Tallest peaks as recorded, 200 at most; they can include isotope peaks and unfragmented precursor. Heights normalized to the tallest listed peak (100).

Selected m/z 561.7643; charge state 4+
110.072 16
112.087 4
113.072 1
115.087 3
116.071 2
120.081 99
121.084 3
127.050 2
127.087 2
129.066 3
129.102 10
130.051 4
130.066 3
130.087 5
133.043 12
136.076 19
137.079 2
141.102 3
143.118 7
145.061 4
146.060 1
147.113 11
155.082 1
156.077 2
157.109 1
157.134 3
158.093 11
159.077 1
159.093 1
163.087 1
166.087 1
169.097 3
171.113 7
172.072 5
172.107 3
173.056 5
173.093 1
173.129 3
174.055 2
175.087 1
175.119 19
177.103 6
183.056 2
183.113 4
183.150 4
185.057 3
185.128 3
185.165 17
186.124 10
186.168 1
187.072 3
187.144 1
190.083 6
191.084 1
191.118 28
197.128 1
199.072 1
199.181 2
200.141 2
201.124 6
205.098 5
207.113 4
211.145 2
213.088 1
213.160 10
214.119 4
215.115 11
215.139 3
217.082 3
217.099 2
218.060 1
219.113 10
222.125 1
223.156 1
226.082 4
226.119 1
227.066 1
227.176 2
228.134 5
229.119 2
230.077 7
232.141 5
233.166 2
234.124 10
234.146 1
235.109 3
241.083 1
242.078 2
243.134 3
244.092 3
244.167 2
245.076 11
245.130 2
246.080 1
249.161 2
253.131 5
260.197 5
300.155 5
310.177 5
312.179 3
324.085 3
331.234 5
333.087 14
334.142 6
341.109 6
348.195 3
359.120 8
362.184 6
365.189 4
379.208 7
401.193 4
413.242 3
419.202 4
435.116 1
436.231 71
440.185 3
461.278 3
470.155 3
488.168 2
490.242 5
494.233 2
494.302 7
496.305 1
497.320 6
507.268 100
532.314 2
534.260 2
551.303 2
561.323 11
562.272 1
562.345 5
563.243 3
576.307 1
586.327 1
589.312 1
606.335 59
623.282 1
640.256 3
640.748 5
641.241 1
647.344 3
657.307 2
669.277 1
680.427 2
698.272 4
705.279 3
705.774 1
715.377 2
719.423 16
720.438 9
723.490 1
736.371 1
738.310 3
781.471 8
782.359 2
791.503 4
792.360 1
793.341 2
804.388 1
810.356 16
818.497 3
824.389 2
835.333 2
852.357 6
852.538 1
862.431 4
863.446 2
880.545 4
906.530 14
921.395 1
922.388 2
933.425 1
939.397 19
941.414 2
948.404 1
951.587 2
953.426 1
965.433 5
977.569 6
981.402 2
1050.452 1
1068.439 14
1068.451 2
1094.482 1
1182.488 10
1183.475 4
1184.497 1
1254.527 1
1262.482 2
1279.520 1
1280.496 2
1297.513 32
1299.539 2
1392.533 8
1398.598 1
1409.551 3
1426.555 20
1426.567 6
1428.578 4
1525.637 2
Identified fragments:
ion	m/z
y5	507.268
imm. F	120.081
y4	436.231
y6	606.335
b11	1297.513
b12	1426.555
b8	939.397
y1	175.119
internal VL-CO	185.165
b7	810.356
imm. H	110.072
y7	719.423
b9	1068.439
b3	333.087
imm. C(cam)	133.043
internal DE	245.076
y1-NH3	158.093
y2-NH3	215.115
b10	1182.488
internal VL	213.160
internal END	359.120
internal ND	230.077
internal VA	171.113
y3	379.208
internal VA-CO	143.118
y3-NH3	362.184
internal END-H2O	341.109
internal GF-CO	177.103
internal EV-CO	201.124
b11-NH3++	640.748
internal GF	205.098
y2	232.141
internal LN	228.134
y5-NH3	490.242
b2	173.056
y4-NH3	419.202
a2	145.061
internal EN-H2O	226.082
imm. R-NH3	112.087
internal EN	244.092
internal IE	243.134
y8	818.497
internal AG	129.066
b11-H2O++	640.256
internal IE-CO	215.139
internal DE-CO	217.082
imm. F 13C	121.084
internal EV	229.119
b13	1525.637
a7	782.359
internal NHIE	494.233
internal LN-CO	200.141
b11-NH3	1280.496
y6-NH3	589.312
internal VL-CO 13C	186.168
internal GC[Carbamidomethyl]	218.060
b8-H2O	921.395
y1-H2O	157.109
internal DE-H2O	227.066
b17++	933.425
internal DE 13C	246.080
Putative peptide: DGC[Carbamidomethyl]LNHIEENDEVLVAGFGR (confidence 99%)
Modified residues: carbamidomethylation on C3 | Molecular formula: C94H146N28O34S | Calculated monoisotopic mass: 2243.0277 Da | Backbone bonds with an ion: 15 of 19 | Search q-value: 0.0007

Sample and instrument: Species in the dataset: Spodoptera frugiperda and Trichoplusia ni. Experimental condition: strain: Sf21; material: cells; extract: tryptic peptides, high pH reversed-phase prefractionated; method: MaxQuant Andromeda peak list, HCD FTMS. The enzyme used for digestion was trypsin. Multiply charged fragments may be listed at their singly charged m/z, since the data were charge-deconvoluted.